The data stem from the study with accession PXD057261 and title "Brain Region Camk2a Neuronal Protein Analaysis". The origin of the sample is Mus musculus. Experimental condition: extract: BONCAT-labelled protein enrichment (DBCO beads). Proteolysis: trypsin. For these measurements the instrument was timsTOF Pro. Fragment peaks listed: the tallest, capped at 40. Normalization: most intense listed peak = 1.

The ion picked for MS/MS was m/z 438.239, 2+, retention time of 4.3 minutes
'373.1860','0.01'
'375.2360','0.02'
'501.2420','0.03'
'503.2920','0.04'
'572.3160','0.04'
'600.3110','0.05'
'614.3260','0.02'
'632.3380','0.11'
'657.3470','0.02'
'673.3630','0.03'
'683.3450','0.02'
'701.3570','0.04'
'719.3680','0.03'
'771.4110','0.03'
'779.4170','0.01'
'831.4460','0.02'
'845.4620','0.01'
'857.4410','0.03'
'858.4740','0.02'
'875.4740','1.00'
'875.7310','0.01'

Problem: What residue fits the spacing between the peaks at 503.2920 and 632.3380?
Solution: With a residue mass of 129.0426, glutamate (E) matches the gap of 129.0460.

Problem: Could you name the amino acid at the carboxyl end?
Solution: The residue is arginine (R).

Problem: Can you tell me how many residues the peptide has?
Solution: The peptide is 7 residues long.

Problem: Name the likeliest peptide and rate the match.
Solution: SREQVTR
Certainty: 99%
Other candidates: n/a

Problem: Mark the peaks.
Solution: 373.1860 (b3), 375.2360 (y3), 501.2420 (b4), 503.2920 (y4), 572.3160 (a5), 600.3110 (b5), 614.3260 (y5-H2O), 632.3380 (y5), 673.3630 (a6), 683.3450 (b6-H2O), 701.3570 (b6), 771.4110 (y6-NH3), 875.4740 (parent)

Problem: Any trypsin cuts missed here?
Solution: The peptide has 1, after R2.